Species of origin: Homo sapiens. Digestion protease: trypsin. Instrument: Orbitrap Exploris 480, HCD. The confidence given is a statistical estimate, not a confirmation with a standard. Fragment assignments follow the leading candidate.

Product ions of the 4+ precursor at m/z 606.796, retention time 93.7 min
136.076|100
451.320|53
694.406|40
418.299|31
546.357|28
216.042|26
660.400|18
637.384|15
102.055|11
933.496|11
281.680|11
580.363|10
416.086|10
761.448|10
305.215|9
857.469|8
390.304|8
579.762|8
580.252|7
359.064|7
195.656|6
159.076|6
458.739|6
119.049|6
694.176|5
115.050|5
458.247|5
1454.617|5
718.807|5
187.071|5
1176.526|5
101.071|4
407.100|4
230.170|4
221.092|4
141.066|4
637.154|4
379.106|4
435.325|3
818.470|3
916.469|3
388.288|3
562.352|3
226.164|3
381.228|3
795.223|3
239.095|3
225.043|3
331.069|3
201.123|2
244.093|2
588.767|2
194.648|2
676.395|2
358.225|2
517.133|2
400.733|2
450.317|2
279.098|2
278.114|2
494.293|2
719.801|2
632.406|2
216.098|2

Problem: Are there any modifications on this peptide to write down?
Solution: Reportable modification: yes; a TMTpro tag on the N-terminus, phosphorylation on Y7 and a TMTpro tag on K15.

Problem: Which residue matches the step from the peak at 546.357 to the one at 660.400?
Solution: The gap equals 114.043 and corresponds to asparagine (N), which has a residue mass of 114.043.

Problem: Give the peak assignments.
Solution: 451.320 is y1 +K[TMTpro]; 226.164 is y1^2+; 580.363 is y2 +E; 637.384 is y3 +G; 694.406 is y4 +G; 857.469 is y5 +Y; 418.299 is b1 +[TMTpro]-I; 546.357 is b2 +Q; 660.400 is b3 +N; 761.448 is b4 +T; 818.470 is b5 +G; 933.496 is b6 +D; 1176.526 is b7 +Y[Phospho]; 1454.617 is b9 +YD; 562.352 is y2-H2O; 281.680 is y2-H2O^2+; 676.395 is y4-H2O; 916.469 is b6-NH3; 390.304 is a1; 632.406 is a3; 115.050 is int(GG); 141.066 is int(TG-H2O); 159.076 is int(TG); 187.071 is int(GE); 216.098 is int(NT); 221.092 is int(YG); 244.093 is int(GGE); 278.114 is int(YGG); 279.098 is int(YD); 331.069 is int(DY[Phospho]-CO); 359.064 is int(DY[Phospho]); 379.106 is int(Y[Phospho]Y-CO); 407.100 is int(Y[Phospho]Y); 416.086 is int(GDY[Phospho]); 517.133 is int(TGDY[Phospho]); 637.154 is int(DY[Phospho]YD); 101.071 is imm Q; 102.055 is imm E; 136.076 is imm Y; 216.042 is imm Y(ph); 305.215 is cleaved tag

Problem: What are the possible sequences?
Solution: [TMTpro]-IQNTGDY[Phospho]YDLYGGEK[TMTpro] - secure, 98%

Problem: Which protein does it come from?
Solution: Tyrosine-protein phosphatase non-receptor type 11 (PTPN11, Q06124), residues 56 to 70.

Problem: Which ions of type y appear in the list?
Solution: y1, y2, y3, y4 and y5.

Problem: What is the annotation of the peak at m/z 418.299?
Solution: The ion observed at m/z 418.299 is b1. It represents the first residue (I), charge 1+.

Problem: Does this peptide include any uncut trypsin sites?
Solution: Count: 0.